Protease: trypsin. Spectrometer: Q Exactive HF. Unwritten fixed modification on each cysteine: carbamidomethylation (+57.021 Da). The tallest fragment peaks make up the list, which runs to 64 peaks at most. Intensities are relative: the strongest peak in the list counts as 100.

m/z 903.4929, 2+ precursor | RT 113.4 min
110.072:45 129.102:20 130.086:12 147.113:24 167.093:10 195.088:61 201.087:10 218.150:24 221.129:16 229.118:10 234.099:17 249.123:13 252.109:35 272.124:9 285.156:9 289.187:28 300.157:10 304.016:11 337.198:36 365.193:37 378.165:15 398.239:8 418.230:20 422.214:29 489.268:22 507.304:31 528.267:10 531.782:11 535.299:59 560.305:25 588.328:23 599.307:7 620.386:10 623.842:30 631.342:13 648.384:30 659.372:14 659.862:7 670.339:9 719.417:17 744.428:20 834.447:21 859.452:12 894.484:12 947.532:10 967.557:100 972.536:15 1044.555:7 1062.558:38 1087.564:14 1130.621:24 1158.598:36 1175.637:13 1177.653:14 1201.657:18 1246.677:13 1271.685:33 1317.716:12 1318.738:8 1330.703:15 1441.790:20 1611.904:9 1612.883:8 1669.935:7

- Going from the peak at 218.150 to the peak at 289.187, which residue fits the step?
  Between the peaks lies a gap of 71.037, matching alanine (A), for which the residue mass is 71.037.

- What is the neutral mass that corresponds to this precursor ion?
  1804.971 Da; that is (m/z − 1.00728) times 2.

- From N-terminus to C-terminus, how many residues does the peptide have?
  19 residues long.

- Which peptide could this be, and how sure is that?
  1. HGGIGIIADIDLAAAEAAK	99%

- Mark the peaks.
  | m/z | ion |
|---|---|
| 147.113 | y1 |
| 218.150 | y2 |
| 289.187 | y3 |
| 418.230 | y4 |
| 489.268 | y5 |
| 560.305 | y6 |
| 631.342 | y7 |
| 744.428 | y8 |
| 859.452 | y9 |
| 972.536 | y10 |
| 1087.564 | y11 |
| 1158.598 | y12 |
| 1271.685 | y13 |
| 1441.790 | y15 |
| 1611.904 | y17 |
| 195.088 | b2 |
| 252.109 | b3 |
| 365.193 | b4 |
| 422.214 | b5 |
| 535.299 | b6 |
| 648.384 | b7 |
| 719.417 | b8 |
| 834.447 | b9 |
| 947.532 | b10 |
| 1062.558 | b11 |
| 531.782 | b11 2+ |
| 1175.637 | b12 |
| 588.328 | b12 2+ |
| 1246.677 | b13 |
| 623.842 | b13 2+ |
| 1317.716 | b14 |
| 129.102 | y1-H2O |
| 130.086 | y1-NH3 |
| 234.099 | b3-H2O |
| 1044.555 | b11-H2O |
| 167.093 | a2 |
| 337.198 | a4 |
| 507.304 | a6 |
| 620.386 | a7 |
| 894.484 | p-H2O 2+ |
| 201.087 | int(AE) |
| 229.118 | int(DI) |
| 272.124 | int(AAE) |
| 285.156 | int(GGIG) |
| 300.157 | int(IAD) |
| 110.072 | Imm-H |

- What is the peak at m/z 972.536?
  m/z 972.536 represents y10, namely the last 10 residues (IDLAAAEAAK), charge 1+.

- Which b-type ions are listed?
  b2, b3, b4, b5, b6, b7, b8, b9, b10, b11, b12, b13 and b14.

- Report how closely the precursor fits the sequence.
  The calculated m/z comes out at 903.4914, for an error of +1.6 ppm.